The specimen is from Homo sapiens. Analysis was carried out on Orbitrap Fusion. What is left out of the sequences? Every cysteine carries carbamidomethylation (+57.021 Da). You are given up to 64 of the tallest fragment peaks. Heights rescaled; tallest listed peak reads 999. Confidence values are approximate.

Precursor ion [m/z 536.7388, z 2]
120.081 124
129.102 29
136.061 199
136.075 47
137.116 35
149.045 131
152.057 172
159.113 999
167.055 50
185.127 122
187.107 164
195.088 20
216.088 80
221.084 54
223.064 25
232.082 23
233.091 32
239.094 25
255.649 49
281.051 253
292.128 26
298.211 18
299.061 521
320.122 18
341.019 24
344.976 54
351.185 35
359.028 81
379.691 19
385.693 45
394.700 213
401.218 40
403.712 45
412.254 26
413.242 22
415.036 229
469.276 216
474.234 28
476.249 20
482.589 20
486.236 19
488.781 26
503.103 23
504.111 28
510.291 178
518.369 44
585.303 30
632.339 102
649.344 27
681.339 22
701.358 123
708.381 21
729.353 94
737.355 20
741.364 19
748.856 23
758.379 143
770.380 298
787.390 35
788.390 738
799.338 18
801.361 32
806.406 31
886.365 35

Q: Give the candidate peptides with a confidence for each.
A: SVSS[Phospho]YGNIR[Label:13C(6)15N(4)]
Probability: 0.99

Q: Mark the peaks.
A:
- a2, 159.113
- y7-H3PO4, 788.390
- y4, 469.276
- y7-H3PO4++, 394.700
- b2, 187.107
- y6-H3PO4, 701.358
- y1, 185.127
- y5, 632.339
- imm(Y), 136.075
- y7, 886.365
- y6-H3PO4++, 351.185
- y3, 412.254
- y6, 799.338
- y2, 298.211

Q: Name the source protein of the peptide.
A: Regulatory-associated protein of mTOR (RPTOR, Q8N122), residues 719 to 727.

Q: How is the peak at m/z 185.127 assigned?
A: m/z: 185.127 | Ion: y1 | Description: the last residue (R), charge 1+

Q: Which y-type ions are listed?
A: y1, y2, y3, y4, y5, y6 and y7.

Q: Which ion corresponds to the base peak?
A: m/z 159.113: a2, the first 2 residues (SV), charge 1+, minus CO.